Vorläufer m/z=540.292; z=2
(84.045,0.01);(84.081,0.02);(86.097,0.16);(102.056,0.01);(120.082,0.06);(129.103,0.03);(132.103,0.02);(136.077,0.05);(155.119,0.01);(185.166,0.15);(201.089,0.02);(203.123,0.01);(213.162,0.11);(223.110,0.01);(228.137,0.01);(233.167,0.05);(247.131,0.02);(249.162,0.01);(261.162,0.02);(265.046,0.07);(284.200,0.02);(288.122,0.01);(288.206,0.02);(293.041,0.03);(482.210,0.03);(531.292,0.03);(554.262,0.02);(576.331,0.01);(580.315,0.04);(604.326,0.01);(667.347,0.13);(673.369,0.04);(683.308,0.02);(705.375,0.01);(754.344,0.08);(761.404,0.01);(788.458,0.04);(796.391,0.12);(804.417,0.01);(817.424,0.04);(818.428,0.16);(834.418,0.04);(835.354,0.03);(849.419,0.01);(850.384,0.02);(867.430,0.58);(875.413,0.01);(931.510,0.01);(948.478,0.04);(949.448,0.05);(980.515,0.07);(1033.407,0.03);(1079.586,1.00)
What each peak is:
y1	132.103
y2	288.206
y4	580.315
y5	667.347
y6	796.391
y7	867.430
y8	980.515
b2	213.162
b3	284.200
y7-H2O	849.419
a2	185.166
prec-H2O^2+	531.292
prec	1079.586
int. AE	201.089
int. AES	288.122
E-H2O immonium	84.045
L/I immonium	86.097
E immonium	102.056
Y immonium	136.077
What it could be:
#1 VLAESYERI, confident
Formula: C48H78N12O16; Monoisotopic mass: 1078.5659 Da; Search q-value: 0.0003; Protein's organism: Homo sapiens; Stretches of unproven order: Y6-E7

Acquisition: The sample derives from Homo sapiens. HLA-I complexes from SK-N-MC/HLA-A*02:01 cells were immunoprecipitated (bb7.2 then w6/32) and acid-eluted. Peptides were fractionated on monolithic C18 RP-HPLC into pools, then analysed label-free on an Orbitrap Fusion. Conditions of this sample: run type: fraction series; strain: SK-N-MC expressing HLA-A*02:01; material: cells; health: Ewing sarcoma; treatment: untreated; extract: HLA class I peptides (bb7.2 immunoprecipitation); fraction: 7. Digestion: none; peptides measured without protease treatment. Tandem mass spectra were obtained on Orbitrap Fusion.